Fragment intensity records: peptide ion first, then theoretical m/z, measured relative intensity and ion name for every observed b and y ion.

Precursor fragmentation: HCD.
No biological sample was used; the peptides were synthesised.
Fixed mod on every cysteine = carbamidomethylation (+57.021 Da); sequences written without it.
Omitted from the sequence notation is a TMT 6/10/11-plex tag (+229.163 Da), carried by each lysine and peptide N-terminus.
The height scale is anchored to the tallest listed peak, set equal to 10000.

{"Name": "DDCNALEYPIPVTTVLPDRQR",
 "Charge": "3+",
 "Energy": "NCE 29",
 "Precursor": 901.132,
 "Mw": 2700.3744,
 "mz": [641.367,1047.461,230.143,1210.525,805.335,827.967,746.436,460.224,1281.727,918.419,459.279,1420.662,1121.586,734.298,175.119,345.197,671.358,543.307,892.489,984.559,303.178,336.183,949.031,1179.099,1264.139,392.725,442.259,784.442,1085.606,883.511,1491.864,492.783,620.255,1307.578,1041.571,1200.109,1184.675],
 "i": [10000,9102,8301,5098,4900,4500,3701,3501,3201,2700,2400,2400,2100,1500,1400,1300,1300,900,900,800,700,700,700,700,700,600,600,600,600,500,500,400,400,400,300,300,200],
 "assignment": ["y11++","b7","y3++","b8","b5","y14++","y13++","b2","y11","b6","y3","b10","y19++","b4","y1","b1","y5","y9++","y15++","y8","y2","y5++","y16++","y20++","b20++","y6++","y7++","y6","y9","y7","y13","y8++","b3","b9","y18++","b19++","y10"]}

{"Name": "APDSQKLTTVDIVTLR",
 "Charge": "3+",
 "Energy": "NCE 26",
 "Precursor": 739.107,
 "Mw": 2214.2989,
 "mz": [807.959,513.287,601.403,852.017,301.207,958.057,599.863,175.119,543.321,650.387,750.445,864.501,914.035,700.911,716.430,964.559,916.546,1021.101,288.203,488.319,744.472,389.251,1130.678],
 "i": [10000,9600,9502,8501,7900,4600,3899,3799,2500,1899,1500,1200,1200,1100,900,900,500,500,400,400,400,300,200],
 "assignment": ["b11++","b3","y5","y13++","b1","y15++","b7++","y1","b6++","b8++","b10++","b12++","b13++","b9++","y6","b14++","y8","b15++","y2","y4","y11++","y3","y10"]}

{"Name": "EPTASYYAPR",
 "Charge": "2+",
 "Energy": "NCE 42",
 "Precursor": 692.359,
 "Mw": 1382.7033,
 "mz": [359.213,1025.505,272.172,715.382,175.119,878.446,628.350,343.209,506.272,557.313,827.405,756.367,928.452,1041.509,669.336,456.266,1112.546,1209.599],
 "i": [10000,5098,3999,3601,2900,2000,1600,1400,900,800,800,700,700,700,600,400,200,200],
 "assignment": ["b1","y9","y2","b5","y1","b6","b4","y3","y4","b3","y7","y6","y8","b7","y5","b2","b8","b9"]}